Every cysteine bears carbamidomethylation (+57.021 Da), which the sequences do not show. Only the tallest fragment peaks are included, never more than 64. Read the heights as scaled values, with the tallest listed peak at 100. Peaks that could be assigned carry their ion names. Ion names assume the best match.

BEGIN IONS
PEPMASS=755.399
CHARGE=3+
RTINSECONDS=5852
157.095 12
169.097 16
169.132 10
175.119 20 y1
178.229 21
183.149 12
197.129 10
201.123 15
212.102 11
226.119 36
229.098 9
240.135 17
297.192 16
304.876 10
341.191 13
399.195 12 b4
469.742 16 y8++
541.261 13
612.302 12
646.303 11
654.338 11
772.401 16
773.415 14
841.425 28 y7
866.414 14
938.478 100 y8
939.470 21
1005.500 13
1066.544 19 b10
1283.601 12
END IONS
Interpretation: AQAQPIQLTDLFPGMTYTLR (strong)
Modified residues: none; Calculated mass: 2263.1671 Da; Protein: Neurofascin (Nfasc, Q810U3); Location: 1057-1076; Order taken from the database: A1-Q4, P5-D10, L11-F12, G14-L19

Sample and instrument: The origin of the sample is Mus musculus. Experimental condition: strain: C57; material: sensorimotor cortex homogenate; treatment: alpha-synuclein preformed fibrils; time: 3 months post-injection; extract: phosphopeptide enrichment (PolyMAC). Proteolysis was carried out with trypsin. Tandem mass spectra were obtained on Orbitrap Fusion Lumos by means of HCD fragmentation.